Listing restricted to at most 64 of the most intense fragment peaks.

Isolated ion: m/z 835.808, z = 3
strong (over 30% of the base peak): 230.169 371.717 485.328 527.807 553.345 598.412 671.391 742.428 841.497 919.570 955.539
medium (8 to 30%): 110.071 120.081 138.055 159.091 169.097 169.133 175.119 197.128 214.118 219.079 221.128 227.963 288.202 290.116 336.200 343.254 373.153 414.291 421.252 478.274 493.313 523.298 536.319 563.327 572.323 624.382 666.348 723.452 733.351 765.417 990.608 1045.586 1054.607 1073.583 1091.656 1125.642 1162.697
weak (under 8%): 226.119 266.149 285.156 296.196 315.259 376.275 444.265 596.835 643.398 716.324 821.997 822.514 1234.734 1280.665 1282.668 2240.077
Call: [+229.1629]-DVQVAVNVAM[+15.9949]AATAPVVAPPALR
Estimated confidence: 99%
Alternative assignments: nothing close
Modified residues: a TMT 6/10/11-plex tag on the N-terminus and oxidation on M10; Theoretical neutral mass: 2504.3988 Da; Explained intensity: 60%; Bonds covered: 18 of 22; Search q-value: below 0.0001; Precursor neutral mass: 2504.402 Da; Residues whose order the peaks leave open: D1-V2, M10-A11, P19-A21
Assigned peaks:
- 175.119: y_1+
- 288.202: y_2+
- 553.345: y_5+
- 624.382: y_6+
- 723.452: y_7+
- 822.514: y_8+
- 919.570: y_9+
- 990.608: y_10+
- 1091.656: y_11+
- 1162.697: y_12+
- 444.265: b_2+
- 572.323: b_3+
- 671.391: b_4+
- 742.428: b_5+
- 841.497: b_6+
- 955.539: b_7+
- 1054.607: b_8+
- 1125.642: b_9+
- 536.319: y_5-NH3+
- 643.398: a_4+
- 169.097: internal-AP
- 169.133: internal-PV-CO
- 197.128: internal-PV
- 214.118: internal-VN
- 219.079: internal-AM[+15.9949]
- 266.149: internal-APP
- 285.156: internal-AVN
- 290.116: internal-AM[+15.9949]A
- 296.196: internal-PVV
- 230.169: cleaved tag

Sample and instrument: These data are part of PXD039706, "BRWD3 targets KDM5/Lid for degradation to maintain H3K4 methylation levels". organism=Drosophila melanogaster. The sample: material: embryos; time: 18-24 h after egg laying; extract: anti-HA immunoprecipitation; mixed conditions: BRWD3-HA IP and Oregon-R control IP, 3 replicates each. The proteins had been digested by trypsin. Acquired on Orbitrap Fusion with HCD.